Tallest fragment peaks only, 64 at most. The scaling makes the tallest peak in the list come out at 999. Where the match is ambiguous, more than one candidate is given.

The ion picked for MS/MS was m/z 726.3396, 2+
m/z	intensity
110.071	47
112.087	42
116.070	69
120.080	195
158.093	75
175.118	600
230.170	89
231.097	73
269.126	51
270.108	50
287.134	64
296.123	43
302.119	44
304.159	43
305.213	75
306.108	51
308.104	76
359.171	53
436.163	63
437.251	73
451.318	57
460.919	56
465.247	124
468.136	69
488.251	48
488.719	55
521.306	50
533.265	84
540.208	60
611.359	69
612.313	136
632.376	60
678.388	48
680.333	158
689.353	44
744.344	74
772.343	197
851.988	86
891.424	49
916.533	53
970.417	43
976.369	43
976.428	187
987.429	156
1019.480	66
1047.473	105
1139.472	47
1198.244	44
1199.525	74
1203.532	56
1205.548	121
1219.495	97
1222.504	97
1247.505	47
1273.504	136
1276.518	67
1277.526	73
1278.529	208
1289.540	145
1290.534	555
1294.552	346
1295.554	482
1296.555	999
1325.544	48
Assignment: (tmtpro)-C(cam)FC(cam)FGATER
Estimated confidence: 99%
Theoretical neutral mass: 1450.6658 Da
Bonds covered: 8 of 8
Protein: Laminin subunit alpha-5 (LAMA5, O15230)
Location: 1628-1636
Taxon: Homo sapiens
Observed mass: 1450.665 Da
Matched peaks: 175.118 is y1+; 304.159 is y2+; 533.265 is y5+; 680.333 is y6+; 987.429 is y8+; 465.247 is b1+; 612.313 is b2+; 772.343 is b3+; 976.428 is b5+; 1047.473 is b6+; 158.093 is y1-NH3+; 287.134 is y2-NH3+; 970.417 is y8-NH3+; 437.251 is a1+; 744.344 is a3+; 436.163 is C(cam)FGA internal; 112.087 is R-NH3 immonium; 120.080 is F immonium; 305.213 is intact tag

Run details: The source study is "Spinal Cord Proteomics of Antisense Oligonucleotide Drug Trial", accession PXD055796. Sampled organism(s): Homo sapiens. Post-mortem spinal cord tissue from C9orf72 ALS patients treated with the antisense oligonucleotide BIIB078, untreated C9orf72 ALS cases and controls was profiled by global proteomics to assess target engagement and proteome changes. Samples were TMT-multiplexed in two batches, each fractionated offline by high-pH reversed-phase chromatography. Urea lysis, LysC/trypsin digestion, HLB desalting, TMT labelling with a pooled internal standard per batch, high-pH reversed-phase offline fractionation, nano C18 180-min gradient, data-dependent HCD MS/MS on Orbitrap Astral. Experimental condition: run type: fraction series; material: spinal cord tissue; extract: high-pH reversed-phase peptide fraction; fraction: 86. Proteins were subjected to digestion with trypsin. How were the spectra acquired? On Orbitrap Astral, using HCD.